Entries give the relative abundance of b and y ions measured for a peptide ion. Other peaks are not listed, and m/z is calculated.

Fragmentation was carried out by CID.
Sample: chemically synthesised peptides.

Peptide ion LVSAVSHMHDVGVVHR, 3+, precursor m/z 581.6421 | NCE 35
175.119, 67 y1
206.127, 2 y3++
213.160, 445 b2
284.172, 35 y5++
300.192, 89 b3
312.178, 112 y2
333.706, 117 y6++
371.229, 136 b4
391.219, 143 y7++
411.246, 371 y3
413.218, 57 b8++
459.749, 180 y8++
470.297, 99 b5
481.747, 339 b9++
525.269, 428 y9++
539.261, 785 b10++
557.329, 180 b6
567.336, 876 y5
593.799, 127 y10++
617.306, 222 b12++
637.315, 1022 y11++
666.405, 543 y6
666.840, 543 b13++
686.849, 1088 y12++
694.388, 116 b7
716.374, 145 b14++
722.367, 720 y13++
765.883, 10000 y14++
781.432, 276 y7
784.904, 234 b15++
815.418, 404 y15++
825.429, 38 b8
918.490, 109 y8
962.488, 81 b9
1049.531, 35 y9
1077.515, 36 b10
1186.590, 9 y10
1233.604, 2 b12
1273.622, 12 y11

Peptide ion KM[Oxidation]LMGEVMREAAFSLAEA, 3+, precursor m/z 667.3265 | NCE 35
195.114, 64 b3++
219.098, 435 y2
276.138, 188 b2
289.145, 36 b5++
290.135, 376 y3
389.222, 246 b3
403.201, 456 b7++
403.219, 456 y4
490.251, 1191 y5
520.262, 374 b4
546.772, 751 b9++
598.292, 587 y11++
646.812, 2389 b11++
647.827, 461 y12++
682.330, 2378 b12++
706.326, 339 b6
708.356, 220 y7
712.348, 263 y13++
755.864, 6481 b13++
779.393, 473 y8
799.380, 2973 b14++
805.395, 605 b7
806.379, 607 y15++
855.922, 6556 b15++
891.441, 10000 b16++
908.436, 743 y9
936.435, 1158 b8
936.439, 1158 y17++
955.962, 1350 b17++
1064.537, 121 y10
1092.536, 246 b9
1195.578, 23 y11
1221.579, 99 b10
1292.616, 4 b11
1294.646, 14 y12

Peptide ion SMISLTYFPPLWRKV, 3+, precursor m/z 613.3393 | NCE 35
219.080, 541 b2
246.181, 22 y2
294.684, 15 y4++
332.164, 262 b3
351.227, 8 y5++
399.753, 208 y6++
402.282, 37 y3
419.196, 156 b4
448.279, 311 y7++
521.813, 284 y8++
532.280, 253 b5
588.362, 203 y4
603.345, 797 y9++
633.328, 71 b6
653.869, 1676 y10++
701.446, 28 y5
710.411, 1078 y11++
753.927, 5391 y12++
796.391, 119 b7
798.498, 157 y6
810.469, 10000 y13++
860.966, 285 b14++
895.551, 50 y7
943.459, 101 b8
1040.512, 38 b9
1042.620, 22 y8
1137.565, 4 b10

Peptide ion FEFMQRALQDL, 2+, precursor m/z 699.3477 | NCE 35
247.129, 717 y2
277.118, 963 b2
358.208, 742 y6++
375.187, 2505 y3
420.197, 122 b6++
424.187, 1132 b3
487.758, 165 y8++
488.271, 1162 y4
512.258, 1232 b8++
555.227, 629 b4
559.309, 992 y5
561.292, 940 y9++
576.287, 6528 b9++
633.800, 10000 b10++
683.286, 1348 b5
715.410, 1236 y6
839.387, 1630 b6
843.468, 1340 y7
910.424, 1803 b7
974.509, 1116 y8
1023.508, 5415 b8
1121.577, 1349 y9
1151.567, 2010 b9
1266.594, 147 b10

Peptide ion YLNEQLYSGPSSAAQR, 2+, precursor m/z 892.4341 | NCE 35
277.155, 128 b2
303.178, 275 y2
374.215, 755 y3
387.199, 18 y8++
391.198, 287 b3
445.252, 807 y4
512.246, 11 y10++
520.240, 506 b4
532.284, 893 y5
619.316, 137 y6
648.299, 1282 b5
697.339, 69 y13++
716.369, 4580 y7
754.360, 1130 y14++
761.383, 2196 b6
773.390, 7764 y8
810.902, 115 y15++
860.422, 10000 y9
924.446, 1583 b7
1011.478, 1726 b8
1023.485, 8779 y10
1068.500, 961 b9
1136.569, 3313 y11
1165.552, 78 b10
1252.584, 266 b11
1264.628, 1381 y12
1339.616, 316 b12
1393.671, 860 y13
1410.654, 526 b13
1481.691, 406 b14
1507.714, 244 y14
1609.749, 494 b15
1620.798, 13 y15

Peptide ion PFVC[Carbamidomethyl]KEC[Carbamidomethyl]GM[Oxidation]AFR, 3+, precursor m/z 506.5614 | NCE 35
175.119, 220 y1
197.116, 48 y3++
245.128, 3057 b2
299.144, 11 y5++
322.187, 245 y2
344.197, 800 b3
379.160, 204 y6++
381.186, 247 b6++
393.224, 678 y3
443.681, 310 y7++
461.202, 392 b7++
489.712, 689 b8++
504.228, 9 b4
540.260, 150 y4
563.230, 88 b9++
587.744, 5698 y9++
597.281, 658 y5
632.323, 128 b5
637.278, 10000 y10++
672.283, 410 b11++
710.812, 8696 y11++
757.312, 684 y6
761.365, 92 b6
886.355, 535 y7
978.417, 31 b8
1014.450, 235 y8

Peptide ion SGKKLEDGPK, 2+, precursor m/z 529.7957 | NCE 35
244.166, 516 y2
273.132, 790 y5++
273.156, 790 b3
301.187, 10000 y3
322.192, 16 b6++
393.721, 384 y7++
401.251, 811 b4
408.217, 103 b8++
416.214, 2186 y4
456.743, 824 b9++
457.769, 3093 y8++
486.280, 1655 y9++
514.335, 1631 b5
545.257, 1459 y5
643.377, 1732 b6
658.341, 5435 y6
758.404, 7891 b7
786.436, 4924 y7
815.426, 438 b8
912.479, 491 b9
914.531, 153 y8
971.552, 5 y9

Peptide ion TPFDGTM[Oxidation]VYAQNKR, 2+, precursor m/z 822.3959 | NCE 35
303.214, 428 y2
346.176, 732 b3
417.257, 2212 y3
439.746, 96 y7++
461.203, 4709 b4
513.263, 492 y8++
518.225, 492 b5
545.315, 2769 y4
592.298, 10000 y10++
616.353, 6216 y5
619.272, 928 b6
649.812, 2136 y11++
723.346, 7656 y12++
735.340, 371 b13++
766.308, 750 b7
771.872, 5503 y13++
779.416, 9697 y6
865.376, 1050 b8
878.484, 3853 y7
1025.520, 2639 y8
1028.439, 640 b9
1099.476, 433 b10
1126.567, 1076 y9
1183.589, 7622 y10
1227.535, 613 b11
1298.616, 1957 y11
1341.578, 150 b12
1445.684, 1011 y12
1469.673, 1359 b13

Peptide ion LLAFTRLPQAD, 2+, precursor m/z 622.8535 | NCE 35
205.082, 136 y2
227.175, 1418 b2
298.213, 1010 b3
333.140, 144 y3
350.193, 23 y6++
351.719, 68 b6++
408.261, 191 b7++
430.193, 6533 y4
445.281, 433 b4
456.787, 284 b8++
474.251, 432 y8++
509.769, 1061 y9++
520.816, 4155 b9++
543.277, 3662 y5
546.329, 570 b5
556.335, 6108 b10++
566.311, 871 y10++
699.378, 1309 y6
702.430, 2166 b6
800.426, 2727 y7
815.514, 10000 b7
912.567, 314 b8
947.495, 1914 y8
1018.532, 4321 y9
1040.625, 496 b9
1111.662, 37 b10
1131.616, 98 y10